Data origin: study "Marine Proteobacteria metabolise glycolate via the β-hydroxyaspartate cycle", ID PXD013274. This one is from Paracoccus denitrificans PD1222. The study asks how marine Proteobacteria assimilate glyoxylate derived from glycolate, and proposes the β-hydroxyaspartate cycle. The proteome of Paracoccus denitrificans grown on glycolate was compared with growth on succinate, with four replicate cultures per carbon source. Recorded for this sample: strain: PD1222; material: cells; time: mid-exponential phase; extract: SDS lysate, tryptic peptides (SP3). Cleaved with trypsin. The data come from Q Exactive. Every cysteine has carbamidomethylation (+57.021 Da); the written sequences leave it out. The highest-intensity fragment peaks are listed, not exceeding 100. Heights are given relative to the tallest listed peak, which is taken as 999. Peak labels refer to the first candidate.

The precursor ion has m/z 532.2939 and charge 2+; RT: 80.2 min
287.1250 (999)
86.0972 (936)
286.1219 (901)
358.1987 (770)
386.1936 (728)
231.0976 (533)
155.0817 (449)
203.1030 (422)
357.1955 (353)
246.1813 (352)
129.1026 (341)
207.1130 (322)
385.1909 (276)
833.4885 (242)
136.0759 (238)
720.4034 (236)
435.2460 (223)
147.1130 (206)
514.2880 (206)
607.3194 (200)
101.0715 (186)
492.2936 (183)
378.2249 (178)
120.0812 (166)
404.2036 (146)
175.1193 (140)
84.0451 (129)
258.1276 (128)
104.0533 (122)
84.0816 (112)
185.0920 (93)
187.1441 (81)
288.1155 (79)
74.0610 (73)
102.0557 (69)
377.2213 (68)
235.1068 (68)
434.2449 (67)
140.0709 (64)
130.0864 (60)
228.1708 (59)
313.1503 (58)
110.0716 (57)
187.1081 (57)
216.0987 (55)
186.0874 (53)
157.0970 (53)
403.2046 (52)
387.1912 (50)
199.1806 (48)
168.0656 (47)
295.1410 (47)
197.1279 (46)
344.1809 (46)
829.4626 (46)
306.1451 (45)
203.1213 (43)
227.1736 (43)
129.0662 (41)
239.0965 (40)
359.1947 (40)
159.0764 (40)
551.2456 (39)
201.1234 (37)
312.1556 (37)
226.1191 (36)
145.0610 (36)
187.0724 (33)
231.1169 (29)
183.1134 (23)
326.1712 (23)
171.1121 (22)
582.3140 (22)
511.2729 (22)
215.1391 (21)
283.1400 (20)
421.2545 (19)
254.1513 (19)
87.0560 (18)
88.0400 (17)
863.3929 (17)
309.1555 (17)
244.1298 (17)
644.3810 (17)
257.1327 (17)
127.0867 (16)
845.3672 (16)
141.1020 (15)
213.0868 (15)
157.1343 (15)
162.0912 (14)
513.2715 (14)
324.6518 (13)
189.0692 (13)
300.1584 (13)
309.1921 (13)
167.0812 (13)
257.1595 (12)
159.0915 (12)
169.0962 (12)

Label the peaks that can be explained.
175.1193 y1; 421.2545 y3; 492.2936 y4; 607.3194 y5; 720.4034 y6; 833.4885 y7; 231.0976 b2; 344.1809 b3; 257.1595 y2-NH3; 213.0868 b2-H2O; 326.1712 b3-H2O; 74.0610 a1; 203.1030 a2; 84.0451 imm(E-H2O); 86.0972 imm(L/I); 88.0400 imm(D); 102.0557 imm(E); 120.0812 imm(F)

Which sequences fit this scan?
1. TEILDAFVR (0.99)

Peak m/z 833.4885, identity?
You are looking at y7 at m/z 833.4885, which corresponds to the last 7 residues (ILDAFVR), charge 1+.

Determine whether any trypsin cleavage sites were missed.
Zero missed sites.